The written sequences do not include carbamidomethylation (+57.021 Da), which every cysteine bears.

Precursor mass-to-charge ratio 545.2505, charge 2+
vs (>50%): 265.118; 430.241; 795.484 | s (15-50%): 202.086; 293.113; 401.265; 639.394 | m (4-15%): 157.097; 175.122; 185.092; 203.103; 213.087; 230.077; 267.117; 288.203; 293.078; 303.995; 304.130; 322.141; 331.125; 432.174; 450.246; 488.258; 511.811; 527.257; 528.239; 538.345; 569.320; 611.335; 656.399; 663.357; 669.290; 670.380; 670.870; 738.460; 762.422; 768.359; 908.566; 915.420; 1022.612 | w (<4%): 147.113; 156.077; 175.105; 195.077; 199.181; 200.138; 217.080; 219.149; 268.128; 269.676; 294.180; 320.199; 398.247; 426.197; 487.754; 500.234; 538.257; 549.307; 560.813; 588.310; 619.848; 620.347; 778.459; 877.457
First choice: SSFVMDEFK, 90%
Modifications: none; Calculated monoisotopic mass: 1088.4848 Da; Precursor error: +1.5 ppm; Intensity explained: 7%; Backbone bonds with an ion: 6 of 8; Protein: Elongation factor 1-gamma (eef1g, Q6PE25); Precursor neutral mass: 1088.486 Da
What each peak is:
mz,ion
147.113,y1
294.180,y2
304.130,b3-H2O
322.141,b3
538.257,y4
669.290,y5
768.359,y6
915.420,y7
Likely interfering peptide: YETTDNLGVTHLLR (3+, m/z 544.62): y2 288.203, b2 293.113, y4 538.345, y5 639.394, y6 738.460, y7 795.484, y8 908.566, y9 1022.612

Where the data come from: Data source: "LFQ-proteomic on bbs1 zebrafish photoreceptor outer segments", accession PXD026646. Source species: Danio rerio. Outer segments isolated from dissected retinae, sucrose gradient enrichment, iST kit digestion (trypsin), iRT spike-in; nanoLC C18 (M-Class) on Q Exactive HF-X, DDA top20 HCD, label-free quantification. Sample conditions: material: photoreceptor outer segments (retina); genotype: bbs1 knockout; time: adult, 5 months; extract: sucrose gradient enriched outer segments. The protease here was trypsin. Fragmentation used: HCD.